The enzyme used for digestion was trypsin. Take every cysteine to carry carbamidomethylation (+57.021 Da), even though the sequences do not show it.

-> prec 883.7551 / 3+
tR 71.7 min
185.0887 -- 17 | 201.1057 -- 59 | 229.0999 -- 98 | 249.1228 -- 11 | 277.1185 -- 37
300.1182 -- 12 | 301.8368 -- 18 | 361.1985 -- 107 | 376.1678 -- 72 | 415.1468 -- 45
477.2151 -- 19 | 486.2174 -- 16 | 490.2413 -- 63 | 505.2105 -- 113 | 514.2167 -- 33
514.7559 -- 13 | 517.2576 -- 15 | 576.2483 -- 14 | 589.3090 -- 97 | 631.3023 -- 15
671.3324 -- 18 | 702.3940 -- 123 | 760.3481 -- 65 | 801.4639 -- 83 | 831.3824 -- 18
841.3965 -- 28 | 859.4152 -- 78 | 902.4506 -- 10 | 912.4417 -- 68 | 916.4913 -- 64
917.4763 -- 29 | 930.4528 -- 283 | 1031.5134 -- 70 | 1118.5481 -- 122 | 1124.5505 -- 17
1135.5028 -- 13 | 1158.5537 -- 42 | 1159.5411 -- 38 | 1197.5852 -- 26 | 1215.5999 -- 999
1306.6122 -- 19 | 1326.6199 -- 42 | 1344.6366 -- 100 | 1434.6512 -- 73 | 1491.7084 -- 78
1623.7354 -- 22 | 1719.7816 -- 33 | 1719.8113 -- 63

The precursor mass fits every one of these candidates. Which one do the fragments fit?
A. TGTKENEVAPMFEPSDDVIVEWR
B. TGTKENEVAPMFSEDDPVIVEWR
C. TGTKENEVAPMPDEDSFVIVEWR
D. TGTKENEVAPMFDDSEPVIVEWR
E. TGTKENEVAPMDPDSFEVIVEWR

A, i.e. TGTKENEVAPMFEPSDDVIVEWR.

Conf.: 99%
Annotation:
ion	m/z
int(PM-CO)	201.1057
int(PM)	229.0999
int(FE-CO)	249.1228
int(FE)	277.1185
int(PSD)	300.1182
y2	361.1985
int(PMF)	376.1678
int(PSDD)	415.1468
y3	490.2413
int(PMFE)	505.2105
int(PSDDV)	514.2167
b5	517.2576
y4	589.3090
b6	631.3023
y5	702.3940
b7	760.3481
y6	801.4639
b8-H2O	841.3965
b8	859.4152
b9-H2O	912.4417
y7	916.4913
b9	930.4528
y8	1031.5134
y9	1118.5481
b11	1158.5537
y10-H2O	1197.5852
y10	1215.5999
y11-H2O	1326.6199
y11	1344.6366
b13	1434.6512
y12	1491.7084
y14	1719.8113